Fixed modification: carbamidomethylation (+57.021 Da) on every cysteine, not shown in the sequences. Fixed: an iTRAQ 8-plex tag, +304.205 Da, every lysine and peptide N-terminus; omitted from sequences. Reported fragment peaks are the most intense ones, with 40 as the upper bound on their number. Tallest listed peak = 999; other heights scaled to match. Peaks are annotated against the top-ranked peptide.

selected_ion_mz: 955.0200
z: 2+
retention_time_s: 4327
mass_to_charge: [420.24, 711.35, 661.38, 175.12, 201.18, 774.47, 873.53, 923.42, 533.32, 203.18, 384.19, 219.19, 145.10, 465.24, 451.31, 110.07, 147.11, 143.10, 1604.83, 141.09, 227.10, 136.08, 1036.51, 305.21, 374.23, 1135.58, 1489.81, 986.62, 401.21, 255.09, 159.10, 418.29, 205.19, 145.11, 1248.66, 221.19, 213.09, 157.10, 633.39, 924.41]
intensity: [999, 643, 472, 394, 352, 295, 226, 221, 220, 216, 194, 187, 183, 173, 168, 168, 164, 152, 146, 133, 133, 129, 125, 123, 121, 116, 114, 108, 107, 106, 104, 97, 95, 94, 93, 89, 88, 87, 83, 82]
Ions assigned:
175.12,y1 +R
401.21,y3 +PE
711.35,y5 +YF
923.42,y7 +PD
1036.51,y8 +L
1135.58,y9 +V
1248.66,y10 +L
1489.81,y12 +LQ
420.24,b1 +D
533.32,b2 +L
661.38,b3 +Q
774.47,b4 +L
873.53,b5 +V
986.62,b6 +L
384.19,y3-NH3
633.39,a3
213.09,PD internal
227.10,PE internal
136.08,Y immonium
Interpretation: DLQLVLPDYFPER [99%]
Modifications: only the fixed ones
Calculated mass: 1908.0300 Da
Intensity explained: 61%
Bonds covered: 9 of 12
From protein: BTB/POZ domain-containing protein KCTD12 (KCTD12, Q96CX2)
Residues: 98-110
Precursor neutral mass: 1908.025 Da
Stretches of unproven order: P7-D8, Y9-F10, P11-E12

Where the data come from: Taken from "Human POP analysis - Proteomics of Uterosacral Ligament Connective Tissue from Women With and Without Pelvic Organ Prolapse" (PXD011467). The sample derives from Homo sapiens. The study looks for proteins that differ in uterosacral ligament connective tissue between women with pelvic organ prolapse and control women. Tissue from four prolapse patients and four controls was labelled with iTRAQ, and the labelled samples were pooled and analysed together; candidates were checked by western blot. Sample details: material: uterosacral ligament connective tissue. Proteolysis: trypsin. Data acquired on Q Exactive.